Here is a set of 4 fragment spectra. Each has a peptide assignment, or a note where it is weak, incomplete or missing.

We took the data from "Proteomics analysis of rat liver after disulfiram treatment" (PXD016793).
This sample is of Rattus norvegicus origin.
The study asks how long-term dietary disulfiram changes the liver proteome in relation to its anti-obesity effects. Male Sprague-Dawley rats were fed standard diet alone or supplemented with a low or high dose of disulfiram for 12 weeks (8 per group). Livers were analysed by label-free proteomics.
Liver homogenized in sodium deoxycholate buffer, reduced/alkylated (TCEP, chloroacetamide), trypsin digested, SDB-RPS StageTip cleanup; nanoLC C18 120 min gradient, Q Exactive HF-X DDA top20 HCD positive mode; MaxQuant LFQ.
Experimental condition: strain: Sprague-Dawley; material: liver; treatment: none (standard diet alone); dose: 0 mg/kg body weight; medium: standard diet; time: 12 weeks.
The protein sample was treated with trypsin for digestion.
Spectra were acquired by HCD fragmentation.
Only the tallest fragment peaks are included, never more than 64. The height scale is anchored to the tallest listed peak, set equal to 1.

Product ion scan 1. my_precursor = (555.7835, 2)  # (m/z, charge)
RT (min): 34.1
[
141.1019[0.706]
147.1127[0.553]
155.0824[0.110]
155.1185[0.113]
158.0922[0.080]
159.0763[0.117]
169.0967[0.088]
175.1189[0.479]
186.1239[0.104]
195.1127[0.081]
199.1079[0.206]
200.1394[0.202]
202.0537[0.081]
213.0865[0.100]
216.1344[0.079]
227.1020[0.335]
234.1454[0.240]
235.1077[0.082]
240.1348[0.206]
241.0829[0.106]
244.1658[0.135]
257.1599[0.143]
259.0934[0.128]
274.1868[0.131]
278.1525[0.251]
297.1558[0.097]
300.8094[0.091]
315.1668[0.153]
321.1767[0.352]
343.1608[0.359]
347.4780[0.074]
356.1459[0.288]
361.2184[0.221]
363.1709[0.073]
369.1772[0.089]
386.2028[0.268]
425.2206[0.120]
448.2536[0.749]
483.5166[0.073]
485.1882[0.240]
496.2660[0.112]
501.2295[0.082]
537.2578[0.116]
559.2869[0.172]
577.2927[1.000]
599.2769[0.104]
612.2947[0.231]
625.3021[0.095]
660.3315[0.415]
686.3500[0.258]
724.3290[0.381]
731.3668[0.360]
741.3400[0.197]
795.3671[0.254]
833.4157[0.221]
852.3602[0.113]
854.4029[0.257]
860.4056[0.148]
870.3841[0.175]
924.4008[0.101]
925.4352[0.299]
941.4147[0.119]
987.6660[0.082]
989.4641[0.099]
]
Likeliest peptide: K(cam)ATQEAFMK (confidence 80%); alternatively (cam)-KATQEAFMK (confidence 10%)
These differ only in where the modification sits.
Fragment annotation under the best match: 147.1127 -> y(1)+, 240.1348 -> b(2)-NH3+, 257.1599 -> b(2)+, 278.1525 -> y(2)+, 425.2206 -> y(3)+, 496.2660 -> y(4)+, 625.3021 -> y(5)+, 686.3500 -> b(6)+, 833.4157 -> b(7)+, 854.4029 -> y(7)+, 925.4352 -> y(8)+

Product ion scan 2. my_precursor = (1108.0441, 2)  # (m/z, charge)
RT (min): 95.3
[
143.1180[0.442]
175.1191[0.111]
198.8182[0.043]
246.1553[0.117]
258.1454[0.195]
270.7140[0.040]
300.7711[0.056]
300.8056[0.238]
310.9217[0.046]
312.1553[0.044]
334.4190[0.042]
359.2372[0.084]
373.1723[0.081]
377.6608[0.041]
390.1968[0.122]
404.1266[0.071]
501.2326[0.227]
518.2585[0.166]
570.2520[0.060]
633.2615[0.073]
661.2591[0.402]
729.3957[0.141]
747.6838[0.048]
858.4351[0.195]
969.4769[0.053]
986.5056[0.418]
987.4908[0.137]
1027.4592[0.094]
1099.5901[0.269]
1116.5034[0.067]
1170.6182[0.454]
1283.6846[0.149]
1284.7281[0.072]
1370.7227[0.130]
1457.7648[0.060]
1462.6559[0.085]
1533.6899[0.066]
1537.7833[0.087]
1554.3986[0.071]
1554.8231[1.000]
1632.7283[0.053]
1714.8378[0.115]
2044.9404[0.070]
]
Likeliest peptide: (cam)-ISDQC(cam)PSSLAIQENANALAR (confidence 85%)
Molecular formula: C90H151N29O34S
Precursor error: +1.7 ppm
Matched intensity: 77%
Fragment annotation: 143.1180 -> a(1)+, 175.1191 -> y(1)+, 246.1553 -> y(2)+, 258.1454 -> b(2)+, 359.2372 -> y(3)+, 373.1723 -> b(3)+, 501.2326 -> b(4)+, 633.2615 -> a(5)+, 661.2591 -> b(5)+, 729.3957 -> y(7)+, 858.4351 -> y(8)+, 969.4769 -> y(9)-NH3+, 986.5056 -> y(9)+, 1027.4592 -> b(9)-H2O+, 1099.5901 -> y(10)+, 1116.5034 -> b(10)+, 1170.6182 -> y(11)+, 1283.6846 -> y(12)+, 1370.7227 -> y(13)+, 1457.7648 -> y(14)+, 1537.7833 -> y(15)-NH3+, 1554.8231 -> y(15)+, 1714.8378 -> y(16)+, 2044.9404 -> y(19)+

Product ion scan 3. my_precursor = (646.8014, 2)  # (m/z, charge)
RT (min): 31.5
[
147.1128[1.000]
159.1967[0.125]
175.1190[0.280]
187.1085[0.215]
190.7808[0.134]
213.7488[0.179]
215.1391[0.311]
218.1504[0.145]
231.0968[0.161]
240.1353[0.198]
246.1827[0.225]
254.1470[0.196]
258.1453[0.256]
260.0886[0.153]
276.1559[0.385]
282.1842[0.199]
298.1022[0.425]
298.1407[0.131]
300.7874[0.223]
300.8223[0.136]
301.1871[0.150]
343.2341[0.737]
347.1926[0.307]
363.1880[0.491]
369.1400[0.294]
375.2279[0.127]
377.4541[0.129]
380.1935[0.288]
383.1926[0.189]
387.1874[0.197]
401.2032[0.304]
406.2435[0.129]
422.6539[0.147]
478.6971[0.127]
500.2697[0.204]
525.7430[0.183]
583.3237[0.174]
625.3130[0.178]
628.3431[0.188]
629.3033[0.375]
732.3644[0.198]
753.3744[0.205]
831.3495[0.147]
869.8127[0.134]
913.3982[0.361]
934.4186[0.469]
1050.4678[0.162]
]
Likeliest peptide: LEHC(cam)QYVSEK (confidence 99%)
Molecular formula: C55H85N15O19S
Precursor error: +1.2 ppm
Matched intensity: 34%
Fragment annotation: 147.1128 -> y(1)+, 215.1391 -> a(2)+, 258.1453 -> y(2)-H2O+, 276.1559 -> y(2)+, 363.1880 -> y(3)+, 380.1935 -> b(3)+, 525.7430 -> y(8)++, 625.3130 -> y(5)+, 753.3744 -> y(6)+, 831.3495 -> b(6)+, 913.3982 -> y(7)+, 1050.4678 -> y(8)+

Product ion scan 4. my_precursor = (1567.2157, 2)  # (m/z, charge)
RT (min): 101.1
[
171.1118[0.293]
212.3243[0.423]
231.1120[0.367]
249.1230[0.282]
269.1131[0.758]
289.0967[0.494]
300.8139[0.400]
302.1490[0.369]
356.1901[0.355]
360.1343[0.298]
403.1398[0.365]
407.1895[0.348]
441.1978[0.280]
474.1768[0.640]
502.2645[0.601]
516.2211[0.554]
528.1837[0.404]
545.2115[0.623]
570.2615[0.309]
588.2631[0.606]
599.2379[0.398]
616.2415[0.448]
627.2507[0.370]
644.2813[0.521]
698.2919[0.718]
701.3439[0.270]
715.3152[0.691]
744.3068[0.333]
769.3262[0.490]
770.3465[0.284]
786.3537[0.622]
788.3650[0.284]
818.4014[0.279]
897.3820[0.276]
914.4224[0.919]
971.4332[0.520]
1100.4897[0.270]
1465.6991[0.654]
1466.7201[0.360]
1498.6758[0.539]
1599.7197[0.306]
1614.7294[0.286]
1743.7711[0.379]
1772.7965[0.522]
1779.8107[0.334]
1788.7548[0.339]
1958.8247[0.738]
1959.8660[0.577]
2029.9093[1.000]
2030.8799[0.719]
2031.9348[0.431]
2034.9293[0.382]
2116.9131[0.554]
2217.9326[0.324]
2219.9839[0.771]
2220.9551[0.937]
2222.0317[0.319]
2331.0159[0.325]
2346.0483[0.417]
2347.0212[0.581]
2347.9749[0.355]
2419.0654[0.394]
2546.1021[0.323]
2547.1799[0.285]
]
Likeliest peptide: AVANC(cam)QAAQGQYVHTGSSGAASTQSLFTASY (confidence 99%)
Molecular formula: C132H201N39O48S
Precursor error: -1.2 ppm
Matched intensity: 59%
Fragment annotation: 171.1118 -> b(2)+, 231.1120 -> internal FT-H2O, 249.1230 -> internal FT, 269.1131 -> y(2)+, 289.0967 -> internal C(cam)Q, 356.1901 -> b(4)+, 360.1343 -> internal C(cam)QA, 403.1398 -> internal NC(cam)Q, 407.1895 -> internal FTAS, 441.1978 -> y(4)+, 474.1768 -> internal ANC(cam)Q, 516.2211 -> b(5)+, 570.2615 -> y(5)-H2O+, 588.2631 -> y(5)+, 627.2507 -> b(6)-NH3+, 644.2813 -> b(6)+, 698.2919 -> b(7)-NH3+, 701.3439 -> y(6)+, 715.3152 -> b(7)+, 769.3262 -> b(8)-NH3+, 786.3537 -> b(8)+, 788.3650 -> y(7)+, 897.3820 -> b(9)-NH3+, 914.4224 -> b(9)+, 971.4332 -> b(10)+, 1100.4897 -> b(23)-H2O++, 1498.6758 -> b(14)+, 1599.7197 -> b(15)+, 1743.7711 -> b(17)+, 1772.7965 -> y(18)+, 2029.9093 -> b(21)+, 2034.9293 -> y(20)+, 2116.9131 -> b(22)+, 2219.9839 -> y(22)+, 2331.0159 -> y(23)-NH3+, 2346.0483 -> b(24)+, 2419.0654 -> y(24)+